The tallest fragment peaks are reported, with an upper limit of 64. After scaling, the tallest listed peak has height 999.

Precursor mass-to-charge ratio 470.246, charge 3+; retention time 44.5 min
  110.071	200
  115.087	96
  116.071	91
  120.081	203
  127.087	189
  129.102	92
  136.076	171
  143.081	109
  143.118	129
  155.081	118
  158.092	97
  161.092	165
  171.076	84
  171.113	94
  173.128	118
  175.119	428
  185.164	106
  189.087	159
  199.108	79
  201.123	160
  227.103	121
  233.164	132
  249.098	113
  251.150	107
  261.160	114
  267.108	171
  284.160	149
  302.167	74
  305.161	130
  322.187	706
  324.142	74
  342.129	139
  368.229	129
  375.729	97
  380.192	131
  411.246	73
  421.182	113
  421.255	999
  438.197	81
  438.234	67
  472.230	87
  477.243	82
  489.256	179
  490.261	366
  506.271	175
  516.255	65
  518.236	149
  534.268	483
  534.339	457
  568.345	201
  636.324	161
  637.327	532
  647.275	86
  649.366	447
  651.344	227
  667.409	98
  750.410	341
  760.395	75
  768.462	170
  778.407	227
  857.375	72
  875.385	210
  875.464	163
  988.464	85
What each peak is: y1 175.119, y2 322.187, y3 421.255, y4 534.339, y5 649.366, y6 778.407, y7 875.464, y7(2+) 438.234, b2 155.081, b4 421.182, b5 534.268, b8 875.385, b8(2+) 438.197, b9 988.464, y1-NH3 158.092, y2-NH3 305.161, y6-H2O 760.395, b5-H2O 516.255, b8-H2O 857.375, a2 127.087, a5 506.271, int PE-CO 199.108, int PE 227.103, int EH-H2O 249.098, int HL 251.150, int EH 267.108, int PED 342.129, int EHL 380.192, int PEHL 477.243, immonium H 110.071, immonium F 120.081
Peptide call: GPEHLPEDLVFR (0.99)
PTMs: none
Chemical formula: C64H97N17O19
Theoretical neutral mass: 1407.7147 Da
Precursor neutral mass: 1407.716 Da
Residues whose order the peaks leave open: G1-P2, E3-H4

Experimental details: Species in the dataset: Homo sapiens and Mycobacterium tuberculosis H37Rv. The sample: material: exhaled breath condensate; extract: total protein, trypsin digest. Protease for the digest: trypsin. Instrument = Q Exactive HF-X.